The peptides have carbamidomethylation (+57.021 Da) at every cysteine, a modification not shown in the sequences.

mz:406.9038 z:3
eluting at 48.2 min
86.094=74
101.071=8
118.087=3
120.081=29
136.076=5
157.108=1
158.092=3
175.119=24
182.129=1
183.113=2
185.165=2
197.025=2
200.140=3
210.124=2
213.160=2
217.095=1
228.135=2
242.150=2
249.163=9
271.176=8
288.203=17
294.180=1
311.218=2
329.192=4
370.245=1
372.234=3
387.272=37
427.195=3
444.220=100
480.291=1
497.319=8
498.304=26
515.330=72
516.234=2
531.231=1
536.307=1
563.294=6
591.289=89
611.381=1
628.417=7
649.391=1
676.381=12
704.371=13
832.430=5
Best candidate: RTADFLQVLR
Match probability: 99%
Molecular formula: C54H91N17O15; Theoretical neutral mass: 1217.6881 Da; Mass error: +1.2 ppm; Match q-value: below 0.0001; Protein's organism: Sordaria macrospora; Precursor neutral mass: 1217.690 Da
Peak identities:
ion	m/z
imm Q	101.071
imm F	120.081
y1-H2O	157.108
y1-NH3	158.092
y1	175.119
int VL-CO	185.165
int QV-CO	200.140
int VL	213.160
int QV	228.135
int LQ	242.150
y2-NH3	271.176
y2	288.203
b3	329.192
y3-NH3	370.245
y3	387.272
b4-NH3	427.195
b4	444.220
y4-H2O	497.319
y4-NH3	498.304
y4	515.330
a5	563.294
b5	591.289
y5-NH3	611.381
y5	628.417
a6	676.381
b6	704.371
b7	832.430

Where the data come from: This sample is of Sordaria macrospora origin. Sample details: strain: R19027 (wild type); genotype: wild type; genome: PRJNA391581; material: mycelium; time: 7 days; medium: BMM liquid medium; method: trypsin digestion, pH 8. Protease: trypsin.